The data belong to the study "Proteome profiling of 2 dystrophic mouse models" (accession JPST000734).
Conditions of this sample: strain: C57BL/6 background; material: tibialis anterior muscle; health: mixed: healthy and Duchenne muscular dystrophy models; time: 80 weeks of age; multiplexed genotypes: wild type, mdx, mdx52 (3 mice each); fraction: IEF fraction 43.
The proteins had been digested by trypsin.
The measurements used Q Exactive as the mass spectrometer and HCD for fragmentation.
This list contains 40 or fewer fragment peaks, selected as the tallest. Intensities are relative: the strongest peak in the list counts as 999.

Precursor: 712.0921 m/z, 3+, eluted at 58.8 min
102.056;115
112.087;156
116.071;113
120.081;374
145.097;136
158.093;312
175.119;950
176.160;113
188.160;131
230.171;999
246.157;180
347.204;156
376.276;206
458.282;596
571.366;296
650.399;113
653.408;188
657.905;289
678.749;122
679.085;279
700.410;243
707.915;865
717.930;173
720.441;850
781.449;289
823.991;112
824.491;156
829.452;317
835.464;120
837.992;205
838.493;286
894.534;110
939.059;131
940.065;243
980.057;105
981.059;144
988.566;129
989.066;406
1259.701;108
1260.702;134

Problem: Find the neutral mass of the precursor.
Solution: Mass (neutral) 2133.254 Da, computed as (m/z − 1.00728) × 3.

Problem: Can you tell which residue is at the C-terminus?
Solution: Arginine (R)

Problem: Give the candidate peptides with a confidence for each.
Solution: (tmt)-K(succ)IEEIK(tmt)DFLLTAR
ID confidence: 90%

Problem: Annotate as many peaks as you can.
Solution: 102.056 -> immonium E, 112.087 -> immonium R-NH3, 120.081 -> immonium F, 158.093 -> y1-NH3, 175.119 -> y1, 230.171 -> intact tag, 246.157 -> y2, 347.204 -> y3, 458.282 -> b1, 571.366 -> b2, 650.399 -> b6^2, 653.408 -> y9^2, 700.410 -> b3, 707.915 -> b7^2, 717.930 -> y10^2, 720.441 -> y6, 781.449 -> b8^2, 829.452 -> b4, 835.464 -> y7, 837.992 -> b9^2, 838.493 -> b9^2 isotope, 894.534 -> b10^2

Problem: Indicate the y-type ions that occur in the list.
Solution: y1, y2, y3, y6, y7, y9 and y10.